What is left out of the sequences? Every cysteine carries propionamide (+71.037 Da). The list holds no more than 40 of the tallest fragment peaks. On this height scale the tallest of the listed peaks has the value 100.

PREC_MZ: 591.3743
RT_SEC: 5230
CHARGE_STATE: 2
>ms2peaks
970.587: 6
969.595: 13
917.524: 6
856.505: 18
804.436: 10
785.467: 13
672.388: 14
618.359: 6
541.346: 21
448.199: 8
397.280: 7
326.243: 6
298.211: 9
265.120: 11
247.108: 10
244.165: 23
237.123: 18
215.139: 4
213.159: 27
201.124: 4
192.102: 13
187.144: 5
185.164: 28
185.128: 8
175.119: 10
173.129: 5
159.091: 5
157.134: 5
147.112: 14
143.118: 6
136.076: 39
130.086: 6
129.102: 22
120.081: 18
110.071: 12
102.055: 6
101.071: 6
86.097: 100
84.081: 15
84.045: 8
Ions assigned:
mz,ion
175.119,y(1) +R
541.346,y(5)
672.388,y(6) +M
785.467,y(7) +L
856.505,y(8) +A
969.595,y(9) +I
213.159,b(2) +LV
326.243,b(3) +I
397.280,b(4) +A
185.164,a(2)
157.134,int IA-28
185.128,int IA
298.211,int IAL
86.097,immonium L/I
Rank 1: LVIALMPVGLR, 99%
Error: -2.1 ppm | Explained intensity: 49% | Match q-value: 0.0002 | From protein: Sodium/mannose cotransporter SLC5A10 (SLC5A9, A0A3Q1M130) | Position in protein: 397-407 | Species: Bos taurus | Measured neutral mass: 1180.734 Da

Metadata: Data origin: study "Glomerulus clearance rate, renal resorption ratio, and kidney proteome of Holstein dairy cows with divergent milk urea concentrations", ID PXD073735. The sample was prepared from Bos taurus. Proteins were proteolysed with trypsin. Spectra from Q Exactive HF.